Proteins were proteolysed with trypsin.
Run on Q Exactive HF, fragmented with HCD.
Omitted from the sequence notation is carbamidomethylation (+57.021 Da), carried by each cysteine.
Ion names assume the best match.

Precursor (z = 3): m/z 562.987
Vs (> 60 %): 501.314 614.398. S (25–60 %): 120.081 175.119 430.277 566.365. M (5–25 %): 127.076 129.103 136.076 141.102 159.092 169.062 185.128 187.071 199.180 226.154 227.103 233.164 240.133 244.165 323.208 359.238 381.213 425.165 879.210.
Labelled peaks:
- y5, 501.314
- y6, 614.398
- y4, 430.277
- y1, 175.119
- LA internal, 185.128
- b4-H2O, 381.213
- y3, 359.238
- b2, 187.071
- b2-H2O, 169.062
Peptide: EGVLAGSSTGTLLAAALR (90%)
Mods: none
Formula: C72H127N21O25
Monoisotopic mass: 1685.9312 Da
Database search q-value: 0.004